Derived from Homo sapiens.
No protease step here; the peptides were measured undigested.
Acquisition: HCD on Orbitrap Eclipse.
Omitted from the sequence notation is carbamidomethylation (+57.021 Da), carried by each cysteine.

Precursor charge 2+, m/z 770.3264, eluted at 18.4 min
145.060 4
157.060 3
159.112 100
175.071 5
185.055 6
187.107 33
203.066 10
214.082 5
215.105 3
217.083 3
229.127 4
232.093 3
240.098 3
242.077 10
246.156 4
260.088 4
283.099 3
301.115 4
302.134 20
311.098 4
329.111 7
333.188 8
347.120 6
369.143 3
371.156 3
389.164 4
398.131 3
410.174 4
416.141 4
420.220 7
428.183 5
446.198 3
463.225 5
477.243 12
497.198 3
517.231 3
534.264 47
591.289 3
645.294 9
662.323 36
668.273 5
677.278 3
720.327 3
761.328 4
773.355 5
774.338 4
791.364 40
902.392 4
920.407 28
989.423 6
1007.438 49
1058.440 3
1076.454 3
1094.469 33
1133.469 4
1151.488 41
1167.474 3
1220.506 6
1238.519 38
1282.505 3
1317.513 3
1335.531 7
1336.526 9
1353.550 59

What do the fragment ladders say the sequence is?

Precursor: m/z 770.3264; charge: 2+; neutral mass: 1538.638 Da.

Reading from the C-terminal end, the y series starts at water plus a proton (19.018):
y2 246.156: +227.138 = possibly A + R, or L/I + N, or Q + V
y3 333.188: +87.032 = S
y4 420.220: +87.032 = S
y5 477.243: +57.023 = G
y6 534.264: +57.021 = G
y7 662.323: +128.059 = Q
y8 791.364: +129.041 = E
y9 920.407: +129.043 = E
y10 1007.438: +87.031 = S
y11 1094.469: +87.031 = S
y12 1151.488: +57.019 = G
y13 1238.519: +87.031 = S
y14 1353.550: +115.031 = D
Subtracting the last y ion from MH+: 186.10 = possibly W, or S + V

b series, N-terminal residue first, counted from a proton (1.007):
b2 187.107: +186.100 = possibly S + V
b3 302.134: +115.027 = D
b4 389.164: +87.030 = S

What the steps support is <gap 186.100>DSGSSEEQGGSS<gap 227.138>; they leave the rest open.

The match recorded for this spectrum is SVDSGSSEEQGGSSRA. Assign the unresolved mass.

SV weighs 186.100, for the gap of 186.100.
RA weighs 227.138, for the gap of 227.138.
Total: 1538.644 Da calculated, 1538.638 Da from the precursor.

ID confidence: confident, 99%
Peaks accounted for: {"145.060": "int. SG", "157.060": "int. SS-H2O", "159.112": "a2", "175.071": "int. SS", "185.055": "int. DS-H2O", "187.107": "b2", "203.066": "int. DS", "214.082": "int. SGS-H2O", "217.083": "int. SE", "229.127": "y2-NH3", "232.093": "int. SGS", "242.077": "int. DSG-H2O", "246.156": "y2", "260.088": "int. DSG", "302.134": "b3", "333.188": "y3", "347.120": "int. DSGS", "371.156": "b4-H2O", "389.164": "b4", "420.220": "y4", "477.243": "y5", "517.231": "y6-NH3", "534.264": "y6", "645.294": "y7-NH3", "662.323": "y7", "668.273": "y14-H2O^2+", "677.278": "y14^2+", "761.328": "precursor-H2O^2+", "773.355": "y8-H2O", "774.338": "y8-NH3", "791.364": "y8", "902.392": "y9-H2O", "920.407": "y9", "989.423": "y10-H2O", "1007.438": "y10", "1076.454": "y11-H2O", "1094.469": "y11", "1133.469": "y12-H2O", "1151.488": "y12", "1220.506": "y13-H2O", "1238.519": "y13", "1335.531": "y14-H2O", "1336.526": "y14-NH3", "1353.550": "y14"}